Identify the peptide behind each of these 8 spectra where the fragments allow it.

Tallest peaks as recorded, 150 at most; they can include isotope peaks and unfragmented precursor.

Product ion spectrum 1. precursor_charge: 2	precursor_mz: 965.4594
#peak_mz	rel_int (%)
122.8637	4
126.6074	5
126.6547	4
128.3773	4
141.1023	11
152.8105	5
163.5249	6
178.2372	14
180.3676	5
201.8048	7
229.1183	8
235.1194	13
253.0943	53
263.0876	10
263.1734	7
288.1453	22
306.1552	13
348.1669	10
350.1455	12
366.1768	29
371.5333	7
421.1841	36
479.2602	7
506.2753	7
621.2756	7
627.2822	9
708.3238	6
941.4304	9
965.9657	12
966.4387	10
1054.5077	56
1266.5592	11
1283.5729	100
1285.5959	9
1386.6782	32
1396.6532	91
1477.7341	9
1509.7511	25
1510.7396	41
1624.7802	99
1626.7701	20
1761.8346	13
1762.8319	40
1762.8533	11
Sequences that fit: unassigned
Measured neutral mass: 1928.904 Da

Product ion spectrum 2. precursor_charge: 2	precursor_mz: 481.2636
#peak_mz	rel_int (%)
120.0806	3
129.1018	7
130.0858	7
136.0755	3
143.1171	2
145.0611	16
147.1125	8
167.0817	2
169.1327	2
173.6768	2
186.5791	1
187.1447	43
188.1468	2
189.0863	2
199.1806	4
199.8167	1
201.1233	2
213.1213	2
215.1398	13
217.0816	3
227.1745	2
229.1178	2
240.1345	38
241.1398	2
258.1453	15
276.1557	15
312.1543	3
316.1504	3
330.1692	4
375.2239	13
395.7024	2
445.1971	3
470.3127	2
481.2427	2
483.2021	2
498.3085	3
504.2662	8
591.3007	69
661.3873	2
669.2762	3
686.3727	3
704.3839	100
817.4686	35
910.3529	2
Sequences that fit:
  [Carbamyl]-TLLSEVEK	0.85
Mass error: -0.1 ppm
Explained intensity: 80%
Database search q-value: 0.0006
Measured neutral mass: 960.513 Da
Matched peaks: 129.1018 y1-H2O, 130.0858 y1-NH3, 145.0611 b1, 147.1125 y1, 189.0863 int SE-CO, 199.1806 int LL-CO, 201.1233 int LS, 217.0816 int SE, 227.1745 int LL, 229.1178 int EV, 240.1345 b2-H2O, 241.1398 b2-H2O isotope, 258.1453 b2, 276.1557 y2, 312.1543 int LSE-H2O, 316.1504 int SEV, 330.1692 int LSE, 375.2239 y3, 445.1971 int SEVE, 504.2662 y4, 591.3007 y5, 686.3727 b6, 704.3839 y6, 817.4686 y7

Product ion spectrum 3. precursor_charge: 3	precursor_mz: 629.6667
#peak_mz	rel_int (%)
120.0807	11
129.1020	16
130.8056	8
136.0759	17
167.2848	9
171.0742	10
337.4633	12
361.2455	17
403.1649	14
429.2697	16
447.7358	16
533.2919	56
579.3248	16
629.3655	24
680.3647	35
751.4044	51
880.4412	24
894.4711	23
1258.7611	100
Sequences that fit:
  KHEALLSDLEAFGN[Deamidated]TIK	0.90
Mass error: -0.1 ppm
Explained intensity: 56%
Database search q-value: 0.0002
Measured neutral mass: 1885.978 Da
Matched peaks: 120.0807 Imm-F, 129.1020 y1-H2O, 361.2455 y3, 447.7358 b8++, 533.2919 y5, 579.3248 b5, 680.3647 y6, 751.4044 y7, 880.4412 y8, 894.4711 b8

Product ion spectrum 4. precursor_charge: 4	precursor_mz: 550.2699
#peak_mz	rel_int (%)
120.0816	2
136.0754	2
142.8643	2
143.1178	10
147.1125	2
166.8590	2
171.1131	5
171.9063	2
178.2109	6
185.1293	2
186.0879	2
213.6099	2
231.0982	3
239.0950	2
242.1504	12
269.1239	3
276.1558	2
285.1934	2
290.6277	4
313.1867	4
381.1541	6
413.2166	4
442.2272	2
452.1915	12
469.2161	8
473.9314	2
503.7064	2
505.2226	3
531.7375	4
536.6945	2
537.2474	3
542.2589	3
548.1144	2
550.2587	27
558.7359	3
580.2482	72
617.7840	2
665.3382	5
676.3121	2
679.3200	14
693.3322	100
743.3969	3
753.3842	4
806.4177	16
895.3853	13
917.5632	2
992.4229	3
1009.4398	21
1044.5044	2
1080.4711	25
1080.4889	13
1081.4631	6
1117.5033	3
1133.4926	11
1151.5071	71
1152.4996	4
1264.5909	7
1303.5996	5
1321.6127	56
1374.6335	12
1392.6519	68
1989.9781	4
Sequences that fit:
  [Carbamyl]-AEHAQLLAGLAANTDHEHEK	0.85
Mass error: -0.3 ppm
Explained intensity: 82%
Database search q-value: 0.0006
Measured neutral mass: 2197.050 Da
Matched peaks: 143.1178 int GL-CO, 147.1125 y1, 171.1131 int GL, 185.1293 int LA, 186.0879 int AN, 242.1504 int QL, 276.1558 y2, 290.6277 b5++, 313.1867 int AQL, 381.1541 b3, 413.2166 y3, 452.1915 b4, 505.2226 y8++, 531.7375 y9-H2O++, 542.2589 y4, 580.2482 b5, 665.3382 a6, 676.3121 b6-NH3, 679.3200 y5, 693.3322 b6, 806.4177 b7, 895.3853 y7, 1009.4398 y8, 1080.4711 y9, 1133.4926 y10-H2O, 1151.5071 y10, 1264.5909 y11, 1303.5996 y12-H2O, 1321.6127 y12, 1374.6335 y13-H2O, 1392.6519 y13

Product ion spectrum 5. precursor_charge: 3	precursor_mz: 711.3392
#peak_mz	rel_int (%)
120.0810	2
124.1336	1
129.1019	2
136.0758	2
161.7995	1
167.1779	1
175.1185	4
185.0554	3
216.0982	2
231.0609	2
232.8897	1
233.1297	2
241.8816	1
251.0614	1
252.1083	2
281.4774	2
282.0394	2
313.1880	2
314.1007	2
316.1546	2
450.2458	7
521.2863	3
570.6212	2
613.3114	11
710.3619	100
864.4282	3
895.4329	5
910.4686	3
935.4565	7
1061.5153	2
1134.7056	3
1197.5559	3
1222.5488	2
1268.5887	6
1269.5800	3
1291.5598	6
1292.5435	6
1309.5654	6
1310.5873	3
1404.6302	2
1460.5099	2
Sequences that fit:
  DDLGVNHLAN[Deamidated]GDSLPYFQR	0.85
Mass error: -0.6 ppm
Explained intensity: 34%
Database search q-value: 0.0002
Measured neutral mass: 2130.996 Da
Matched peaks: 120.0810 Imm-F, 136.0758 Imm-Y, 175.1185 y1, 231.0609 b2, 252.1083 int NH, 316.1546 a3, 450.2458 y3, 613.3114 y4, 864.4282 b8, 910.4686 y7, 935.4565 b9, 1197.5559 y10, 1222.5488 b12, 1268.5887 y11, 1291.5598 b13-H2O, 1292.5435 b13-NH3, 1309.5654 b13, 1404.6302 b14-H2O

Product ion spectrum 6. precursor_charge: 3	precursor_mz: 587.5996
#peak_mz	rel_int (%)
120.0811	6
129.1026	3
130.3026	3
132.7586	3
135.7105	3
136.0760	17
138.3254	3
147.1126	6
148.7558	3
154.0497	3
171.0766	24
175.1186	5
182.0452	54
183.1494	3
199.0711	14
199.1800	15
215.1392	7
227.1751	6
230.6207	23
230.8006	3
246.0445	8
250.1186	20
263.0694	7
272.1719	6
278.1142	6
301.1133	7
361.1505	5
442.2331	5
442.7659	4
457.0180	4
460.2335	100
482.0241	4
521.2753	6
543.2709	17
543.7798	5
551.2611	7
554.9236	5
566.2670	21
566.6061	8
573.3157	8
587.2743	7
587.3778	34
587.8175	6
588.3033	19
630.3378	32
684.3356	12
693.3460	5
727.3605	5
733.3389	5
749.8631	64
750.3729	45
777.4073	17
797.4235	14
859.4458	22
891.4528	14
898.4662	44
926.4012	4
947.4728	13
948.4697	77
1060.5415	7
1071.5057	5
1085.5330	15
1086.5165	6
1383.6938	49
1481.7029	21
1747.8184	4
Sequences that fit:
  DM[Oxidation]N[Deamidated]GQLHGNFGLPMGR	0.85
Mass error: -0.0 ppm
Explained intensity: 50%
Measured neutral mass: 1759.777 Da
Matched peaks: 120.0811 Imm-F, 175.1186 y1, 199.0711 b2-CH4SO, 230.6207 y4++, 263.0694 b2, 301.1133 int N[Deamidated]GQ, 460.2335 y4, 543.2709 y10++, 566.2670 p-CH4SO+++, 566.6061 p-CH4SO+++ isotope, 573.3157 y5, 630.3378 y6, 749.8631 y14++, 777.4073 y7, 891.4528 y8, 948.4697 y9, 1085.5330 y10, 1383.6938 y13, 1481.7029 y14-NH3

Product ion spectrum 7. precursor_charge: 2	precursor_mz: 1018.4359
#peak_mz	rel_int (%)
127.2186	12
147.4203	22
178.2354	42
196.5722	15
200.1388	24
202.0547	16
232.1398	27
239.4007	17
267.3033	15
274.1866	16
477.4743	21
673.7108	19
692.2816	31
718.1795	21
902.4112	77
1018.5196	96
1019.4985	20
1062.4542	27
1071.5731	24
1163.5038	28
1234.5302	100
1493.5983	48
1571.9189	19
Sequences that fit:
  NLEGEC[Carbamidomethyl]VATC[Carbamidomethyl]PIGC[Carbamidomethyl]QN[Deamidated]GR	0.90
Mass error: +0.7 ppm
Explained intensity: 43%
Measured neutral mass: 2034.857 Da
Matched peaks: 200.1388 a2, 232.1398 y2, 692.2816 y6, 902.4112 y8, 1062.4542 y9, 1163.5038 y10, 1234.5302 y11

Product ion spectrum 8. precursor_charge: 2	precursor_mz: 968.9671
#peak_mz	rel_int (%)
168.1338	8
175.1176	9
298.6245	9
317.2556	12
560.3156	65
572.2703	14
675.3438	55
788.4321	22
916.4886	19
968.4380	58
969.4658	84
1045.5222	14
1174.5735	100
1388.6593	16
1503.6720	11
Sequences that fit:
  VTSFNDVEEQLN[Deamidated]NLSAR	0.90
  VTSFNDVEEQLNN[Deamidated]LSAR	0.05
The peaks do not settle the modification site.
Mass error: +1.2 ppm
Explained intensity: 61%
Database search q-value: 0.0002
Measured neutral mass: 1935.920 Da
Matched peaks (first sequence): 175.1176 y1, 560.3156 y5, 675.3438 y6, 788.4321 y7, 916.4886 y8, 1045.5222 y9, 1174.5735 y10, 1388.6593 y12

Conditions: The study covers Spodoptera frugiperda and Trichoplusia ni. Proteolytic enzyme: trypsin. Fragment peaks have been charge-reduced to 1+ wherever their charge could be determined.